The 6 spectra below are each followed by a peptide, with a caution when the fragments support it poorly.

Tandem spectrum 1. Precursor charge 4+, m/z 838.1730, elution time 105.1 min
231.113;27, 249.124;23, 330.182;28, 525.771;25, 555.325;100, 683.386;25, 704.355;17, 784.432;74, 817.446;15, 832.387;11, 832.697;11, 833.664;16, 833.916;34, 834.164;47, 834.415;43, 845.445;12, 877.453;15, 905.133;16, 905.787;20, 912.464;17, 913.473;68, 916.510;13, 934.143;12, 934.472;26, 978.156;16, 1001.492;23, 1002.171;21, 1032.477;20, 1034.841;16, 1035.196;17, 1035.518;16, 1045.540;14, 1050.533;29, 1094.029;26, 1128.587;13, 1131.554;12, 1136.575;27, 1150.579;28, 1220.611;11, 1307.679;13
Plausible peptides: {"FTVAMSPELIQQFLQATVSGLHETQPPSVR with a calcium ion in place of two protons (+37.947 Da) (unlocalised)": "40%"}
Measured neutral mass: 3348.663 Da
Ions assigned: 555.325 y5 | 683.386 y6 | 784.432 y7 | 913.473 y8 | 1050.533 y9 | 525.771 y9++ | 1307.679 y12 | 905.133 y24+++ | 934.143 y25+++ | 1001.492 y27+++ | 249.124 b2 | 845.445 y16-NH3++ | 231.113 b2-H2O | 330.182 b3-H2O | 833.664 parent-H2O++++ | 833.916 parent-NH3++++ | 834.164 parent-NH3++++ isotope | 834.415 parent-NH3++++ 2nd isotope | 934.472 y25+++ isotope

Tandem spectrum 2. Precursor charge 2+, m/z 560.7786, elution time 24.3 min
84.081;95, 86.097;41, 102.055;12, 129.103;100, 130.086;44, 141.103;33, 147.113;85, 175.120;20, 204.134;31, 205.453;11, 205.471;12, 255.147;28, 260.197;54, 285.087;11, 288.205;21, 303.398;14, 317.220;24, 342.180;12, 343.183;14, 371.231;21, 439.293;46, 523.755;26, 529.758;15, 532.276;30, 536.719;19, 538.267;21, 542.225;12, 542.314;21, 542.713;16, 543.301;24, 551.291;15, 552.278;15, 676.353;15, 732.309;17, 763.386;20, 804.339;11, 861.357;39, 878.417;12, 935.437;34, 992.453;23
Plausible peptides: {"[Carbamidomethyl]-KGDSSAEELK": "65%"}
Measured neutral mass: 1119.543 Da
Ions assigned: 147.113 y1 | 260.197 y2 | 676.353 y6 | 763.386 y7 | 878.417 y8 | 935.437 y9 | 732.309 b7 | 861.357 b8 | 129.103 y1-H2O | 130.086 y1-NH3 | 371.231 y3-H2O | 84.081 imm(K-NH3) | 86.097 imm(L/I) | 102.055 imm(E)

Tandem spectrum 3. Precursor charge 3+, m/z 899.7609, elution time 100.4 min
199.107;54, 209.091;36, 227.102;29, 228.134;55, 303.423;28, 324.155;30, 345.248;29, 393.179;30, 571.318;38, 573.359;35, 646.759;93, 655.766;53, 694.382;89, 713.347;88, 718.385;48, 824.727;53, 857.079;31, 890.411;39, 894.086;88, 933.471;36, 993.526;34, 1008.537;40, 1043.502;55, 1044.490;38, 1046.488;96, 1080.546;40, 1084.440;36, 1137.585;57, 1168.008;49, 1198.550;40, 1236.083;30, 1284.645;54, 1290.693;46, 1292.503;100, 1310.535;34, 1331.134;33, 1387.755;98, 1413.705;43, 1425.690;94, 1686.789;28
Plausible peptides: {"EPPPEFEFIADPPSISAFDLDVVK with a calcium ion in place of two protons (+37.947 Da) (unlocalised)": "40%"}
Measured neutral mass: 2696.261 Da
Ions assigned: 345.248 y3 | 573.359 y5 | 993.526 y9 | 1290.693 y12 | 1387.755 y13 | 694.382 y13++ | 1236.083 y22++ | 227.102 b2 | 324.155 b3 | 1310.535 b11 | 209.091 b2-H2O | 1292.503 b11-H2O | 199.107 a2 | 894.086 parent-NH3+++

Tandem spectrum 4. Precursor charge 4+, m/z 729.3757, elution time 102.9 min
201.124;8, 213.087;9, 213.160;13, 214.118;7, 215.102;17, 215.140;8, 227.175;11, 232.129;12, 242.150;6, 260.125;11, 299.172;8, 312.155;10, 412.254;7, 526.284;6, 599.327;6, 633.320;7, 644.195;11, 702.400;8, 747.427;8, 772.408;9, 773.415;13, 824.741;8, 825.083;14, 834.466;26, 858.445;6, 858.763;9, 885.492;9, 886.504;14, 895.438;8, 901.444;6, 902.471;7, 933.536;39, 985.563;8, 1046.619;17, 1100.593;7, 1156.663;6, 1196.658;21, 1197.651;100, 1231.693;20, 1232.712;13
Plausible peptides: unknown
Measured neutral mass: 2913.474 Da

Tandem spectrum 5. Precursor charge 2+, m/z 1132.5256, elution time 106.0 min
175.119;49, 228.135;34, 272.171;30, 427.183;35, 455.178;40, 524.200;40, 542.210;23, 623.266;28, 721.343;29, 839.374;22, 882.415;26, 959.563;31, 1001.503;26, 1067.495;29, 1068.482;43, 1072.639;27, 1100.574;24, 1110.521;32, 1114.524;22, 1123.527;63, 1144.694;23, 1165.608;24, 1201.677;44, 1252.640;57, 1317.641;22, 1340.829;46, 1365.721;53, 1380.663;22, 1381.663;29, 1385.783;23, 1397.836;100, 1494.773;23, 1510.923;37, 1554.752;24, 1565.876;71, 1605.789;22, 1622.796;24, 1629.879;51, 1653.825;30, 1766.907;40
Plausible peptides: {"DPGPQSNGPGQEDARAPGRMAR": "20%", "DFIATLEAEAFDDVVGETVGK, carrying a potassium ion in place of a proton (+37.956 Da) at an undetermined site": "15%"}
Measured neutral mass: 2263.037 Da
Ions assigned (first sequence): 175.119 y1 | 1100.574 y10 | 1123.527 parent-H2O++

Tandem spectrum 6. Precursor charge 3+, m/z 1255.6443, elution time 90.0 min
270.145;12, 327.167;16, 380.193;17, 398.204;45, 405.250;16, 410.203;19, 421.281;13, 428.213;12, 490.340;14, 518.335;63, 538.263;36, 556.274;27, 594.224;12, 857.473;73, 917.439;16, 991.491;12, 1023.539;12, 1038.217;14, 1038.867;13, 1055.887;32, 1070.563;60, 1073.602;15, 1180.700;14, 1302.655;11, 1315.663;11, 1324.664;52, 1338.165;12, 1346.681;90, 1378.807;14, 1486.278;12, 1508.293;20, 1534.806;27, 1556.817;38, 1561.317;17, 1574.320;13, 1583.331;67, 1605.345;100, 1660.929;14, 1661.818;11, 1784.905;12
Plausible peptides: {"ASPATQPPPLLPPSATGPDATVGGPAPTPLLPPSATASVK and a calcium ion in place of two protons (+37.947 Da), position not fixed by the fragments": "40%"}
Measured neutral mass: 3763.911 Da
Ions assigned: 857.473 y9 | 1180.700 y12 | 1378.807 y14 | 1660.929 y18 | 1346.681 y29++ | 1508.293 y32++ | 1556.817 y33++ | 1605.345 y34++ | 327.167 b4 | 428.213 b5 | 556.274 b6 | 1073.602 b11 | 1338.165 y29-NH3++ | 410.203 b5-H2O | 538.263 b6-H2O | 270.145 int PAT | 398.204 int PATQ | 405.250 int PPPL | 421.281 int PPLL | 518.335 int PPPLL

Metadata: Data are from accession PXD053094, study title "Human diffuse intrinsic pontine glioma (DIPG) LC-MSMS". Taxonomy: Homo sapiens. The enzyme used for digestion was trypsin. Note that the data were acquired on Q Exactive HF with HCD fragmentation.